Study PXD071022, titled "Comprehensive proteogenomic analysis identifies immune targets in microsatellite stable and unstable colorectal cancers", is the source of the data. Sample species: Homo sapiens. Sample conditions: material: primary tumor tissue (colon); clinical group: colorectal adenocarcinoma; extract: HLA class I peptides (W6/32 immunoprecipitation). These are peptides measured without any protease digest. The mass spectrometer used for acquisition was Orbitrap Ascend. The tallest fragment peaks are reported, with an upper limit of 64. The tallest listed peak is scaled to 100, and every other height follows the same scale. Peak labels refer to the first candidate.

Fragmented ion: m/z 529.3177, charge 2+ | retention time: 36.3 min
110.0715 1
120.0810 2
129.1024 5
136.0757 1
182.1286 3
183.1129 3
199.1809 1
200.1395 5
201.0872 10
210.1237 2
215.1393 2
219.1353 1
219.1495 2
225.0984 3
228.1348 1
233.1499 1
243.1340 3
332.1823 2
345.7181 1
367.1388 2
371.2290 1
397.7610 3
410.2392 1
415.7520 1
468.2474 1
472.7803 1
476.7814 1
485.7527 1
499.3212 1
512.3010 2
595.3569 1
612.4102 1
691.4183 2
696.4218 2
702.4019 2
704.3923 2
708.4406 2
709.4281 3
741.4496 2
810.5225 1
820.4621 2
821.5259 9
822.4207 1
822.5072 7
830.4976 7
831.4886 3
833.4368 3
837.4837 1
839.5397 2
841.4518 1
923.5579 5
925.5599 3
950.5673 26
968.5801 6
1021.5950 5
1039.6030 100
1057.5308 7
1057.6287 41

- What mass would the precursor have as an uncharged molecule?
  That works out to 1056.621 Da: (m/z − 1.00728) × 2.

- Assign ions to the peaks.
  [(200.1395, "a(2)"), (201.0872, "y(2)-H2O"), (210.1237, "b(2)-H2O"), (228.1348, "b(2)"), (332.1823, "y(3)"), (371.2290, "internal-EKI"), (415.7520, "y(7)++"), (468.2474, "b(4)-NH3"), (499.3212, "internal-KEKI"), (595.3569, "b(5)-H2O"), (702.4019, "y(6)"), (708.4406, "b(6)-H2O"), (709.4281, "b(6)-NH3"), (821.5259, "b(7)-H2O"), (822.5072, "b(7)-NH3"), (830.4976, "y(7)"), (839.5397, "b(7)"), (950.5673, "b(8)-H2O"), (968.5801, "b(8)"), (1057.6287, "parent")]

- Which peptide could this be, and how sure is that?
  QVKEKILEA
ID confidence: confident

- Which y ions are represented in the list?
  y3, y6 and y7.

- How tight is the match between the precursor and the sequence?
  Error in ppm: +2.8 (calculated m/z 529.3162).

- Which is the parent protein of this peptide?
  Plexin-D1 (PLXND1, Q9Y4D7), residues 1582 to 1590.

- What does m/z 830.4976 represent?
  m/z: 830.4976 | Ion: y(7) | Description: the last 7 residues (KEKILEA), charge 1+